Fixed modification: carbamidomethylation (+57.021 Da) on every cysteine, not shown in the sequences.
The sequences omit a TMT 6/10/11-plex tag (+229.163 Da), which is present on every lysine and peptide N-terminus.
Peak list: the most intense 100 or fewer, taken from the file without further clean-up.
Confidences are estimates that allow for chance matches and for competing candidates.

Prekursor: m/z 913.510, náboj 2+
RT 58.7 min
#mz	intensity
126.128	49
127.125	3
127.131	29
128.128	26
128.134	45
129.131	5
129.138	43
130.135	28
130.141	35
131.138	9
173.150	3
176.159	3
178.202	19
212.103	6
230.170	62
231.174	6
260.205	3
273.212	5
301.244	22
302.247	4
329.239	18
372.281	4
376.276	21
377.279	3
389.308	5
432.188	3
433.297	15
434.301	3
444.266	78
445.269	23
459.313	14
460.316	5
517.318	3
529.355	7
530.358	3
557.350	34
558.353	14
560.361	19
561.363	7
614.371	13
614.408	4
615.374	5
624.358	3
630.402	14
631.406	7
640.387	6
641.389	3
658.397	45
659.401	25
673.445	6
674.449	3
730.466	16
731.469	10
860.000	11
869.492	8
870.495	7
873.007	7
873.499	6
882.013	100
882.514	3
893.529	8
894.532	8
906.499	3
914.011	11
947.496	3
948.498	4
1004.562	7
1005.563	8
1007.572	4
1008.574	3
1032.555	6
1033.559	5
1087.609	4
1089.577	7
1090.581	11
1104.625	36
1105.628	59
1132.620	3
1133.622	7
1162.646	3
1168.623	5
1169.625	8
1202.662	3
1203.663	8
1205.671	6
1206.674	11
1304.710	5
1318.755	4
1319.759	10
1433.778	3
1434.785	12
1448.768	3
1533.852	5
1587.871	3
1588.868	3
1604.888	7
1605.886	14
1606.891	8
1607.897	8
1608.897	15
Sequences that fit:
1. VDLTPNYGLTM[+15.9949]K [99%]
Formula: C76[13C]8H138N16[15N]2O24S | Share of listed intensity explained: 66% | Backbone bonds with an ion: 9 of 11 | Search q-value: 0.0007 | Stretches of unproven order: P5-N6, T10-M11
Peak identities: 444.266 is b2; 230.170 is cleaved tag; 126.128 is reporter; 128.134 is reporter; 658.397 is b4; 129.138 is reporter; 1104.625 is y8-CH4SO; 130.141 is reporter; 557.350 is b3; 127.131 is reporter; 130.135 is reporter; 128.128 is reporter; 659.401 is b4 isotope; 445.269 is b2 isotope; 301.244 is a1; 376.276 is y1; 560.361 is y3-CH4SO; 329.239 is b1; 730.466 is y5-CH4SO; 459.313 is y2-CH4SO; 558.353 is b3 isotope; 630.402 is a4; 731.469 is y5-CH4SO isotope; 131.138 is reporter; 893.529 is y6-CH4SO; 1005.563 is a7 isotope; 869.492 is b6; 894.532 is y6-CH4SO isotope; 1004.562 is a7; 870.495 is b6 isotope; 631.406 is a4 isotope; 1089.577 is b8; 561.363 is y3-CH4SO isotope; 529.355 is a3; 1032.555 is b7; 1205.671 is y9-CH4SO; 231.174 is cleaved tag isotope; 640.387 is b4-H2O; 673.445 is y4-CH4SO; 1033.559 is b7 isotope; 129.131 is reporter; 460.316 is y2-CH4SO isotope; 1168.623 is y8; 302.247 is a1 isotope; 1318.755 is y10-CH4SO; 1007.572 is y7-CH4SO; 1008.574 is y7-CH4SO isotope; 377.279 is y1 isotope; 624.358 is y3; 1202.662 is b9; 674.449 is y4-CH4SO isotope; 1433.778 is y11-CH4SO; 641.389 is b4-H2O isotope; 127.125 is reporter; 530.358 is a3 isotope; 432.188 is PNYG internal

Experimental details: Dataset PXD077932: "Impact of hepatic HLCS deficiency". The sample under study is from Mus musculus. The protease here was trypsin. Spectra were recorded on Orbitrap Fusion Lumos using HCD fragmentation.